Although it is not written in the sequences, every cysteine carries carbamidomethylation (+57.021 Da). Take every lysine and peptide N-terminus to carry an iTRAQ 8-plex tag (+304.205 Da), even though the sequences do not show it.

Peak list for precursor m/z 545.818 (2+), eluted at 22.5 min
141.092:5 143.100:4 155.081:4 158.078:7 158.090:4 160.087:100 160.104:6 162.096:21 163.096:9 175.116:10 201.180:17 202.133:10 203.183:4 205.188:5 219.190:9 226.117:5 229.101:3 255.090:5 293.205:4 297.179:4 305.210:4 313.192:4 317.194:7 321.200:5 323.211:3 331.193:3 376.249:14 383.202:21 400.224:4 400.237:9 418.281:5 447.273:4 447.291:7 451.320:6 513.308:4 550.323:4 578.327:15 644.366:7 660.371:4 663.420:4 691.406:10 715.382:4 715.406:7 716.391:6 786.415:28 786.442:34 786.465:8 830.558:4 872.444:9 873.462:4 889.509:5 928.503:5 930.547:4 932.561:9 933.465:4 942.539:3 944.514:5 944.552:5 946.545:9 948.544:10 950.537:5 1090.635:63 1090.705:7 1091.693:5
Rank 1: AAMLPGAR [confident]
Calculated monoisotopic mass: 1089.6272 Da
Explained intensity: 17%
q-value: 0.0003
Protein: 5'-3' exoribonuclease 2 (Xrn2, Q9DBR1)
Protein's organism: Mus musculus
Measured neutral mass: 1089.621 Da
Assigned peaks:
141.092 5 ?
143.100 4 ?
155.081 4 ?
158.078 7 ?
158.090 4 y1-NH3+
160.087 100 ?
160.104 6 ?
162.096 21 ?
163.096 9 ?
175.116 10 y1+
201.180 17 ?
202.133 10 ?
203.183 4 ?
205.188 5 ?
219.190 9 ?
226.117 5 ?
229.101 3 ?
255.090 5 ?
293.205 4 ?
297.179 4 ?
305.210 4 whole tag
313.192 4 ?
317.194 7 ?
321.200 5 ?
323.211 3 ?
331.193 3 ?
376.249 14 b1+
383.202 21 y4-NH3+
400.224 4 y4+
400.237 9 ?
418.281 5 ?
447.273 4 ?
447.291 7 b2+
451.320 6 ?
513.308 4 y5+
550.323 4 a3+
578.327 15 b3+
644.366 7 y6+
660.371 4 ?
663.420 4 ?
691.406 10 b4+
715.382 4 y7+
715.406 7 ?
716.391 6 ?
786.415 28 ?
786.442 34 ?
786.465 8 ?
830.558 4 ?
872.444 9 ?
873.462 4 ?
889.509 5 ?
928.503 5 ?
930.547 4 ?
932.561 9 ?
933.465 4 ?
942.539 3 ?
944.514 5 ?
944.552 5 ?
946.545 9 ?
948.544 10 ?
950.537 5 ?
1090.635 63 ?
1090.705 7 ?
1091.693 5 ?

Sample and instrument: The sample was prepared from Mus musculus. Recorded for this sample: material: cultured fibroblast cells; time: 24 h treatment; medium: DMEM with 10% fetal bovine serum; mixed in run: normal NIH-3T3 and Ras-transformed NIH-3T3 cells treated with vehicle (DMSO), geldanamycin, PU-H71 or pochoxime A. The protease here was trypsin. Which instrument? TripleTOF 5600.